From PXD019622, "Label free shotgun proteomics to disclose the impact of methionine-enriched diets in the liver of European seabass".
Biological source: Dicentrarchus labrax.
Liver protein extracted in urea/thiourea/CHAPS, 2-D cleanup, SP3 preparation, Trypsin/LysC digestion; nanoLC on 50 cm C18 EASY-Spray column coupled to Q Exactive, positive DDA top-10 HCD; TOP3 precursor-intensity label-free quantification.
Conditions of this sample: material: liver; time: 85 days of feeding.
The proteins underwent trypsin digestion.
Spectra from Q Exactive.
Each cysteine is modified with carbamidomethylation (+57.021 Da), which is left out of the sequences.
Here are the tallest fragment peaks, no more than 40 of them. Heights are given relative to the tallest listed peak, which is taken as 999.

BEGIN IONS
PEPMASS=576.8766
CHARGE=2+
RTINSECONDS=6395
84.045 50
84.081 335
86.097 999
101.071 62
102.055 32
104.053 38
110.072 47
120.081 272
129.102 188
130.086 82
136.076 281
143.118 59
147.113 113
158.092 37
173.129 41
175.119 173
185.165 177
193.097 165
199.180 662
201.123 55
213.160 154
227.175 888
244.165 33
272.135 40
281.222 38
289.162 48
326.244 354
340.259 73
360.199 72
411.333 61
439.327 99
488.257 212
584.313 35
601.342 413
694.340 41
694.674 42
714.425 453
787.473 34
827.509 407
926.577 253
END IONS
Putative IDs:
1. LLVILLQANR (prob. 99%)
Modifications: none
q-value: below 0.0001
Protein: Annexin (anxa5b, A0A8C4I3K7)
Residues whose order the peaks leave open: none
Peak assignments: 84.045 is Imm-Q-NH3, 86.097 is Imm-L/I, 101.071 is Imm-Q, 158.092 is y1-NH3, 175.119 is y1, 185.165 is int. LV-CO, 199.180 is a2, 213.160 is int. LV, 227.175 is b2, 272.135 is y2-NH3, 289.162 is y2, 326.244 is b3, 340.259 is int. ILL, 360.199 is y3, 411.333 is a4, 439.327 is b4, 488.257 is y4, 584.313 is y5-NH3, 601.342 is y5, 714.425 is y6, 827.509 is y7, 926.577 is y8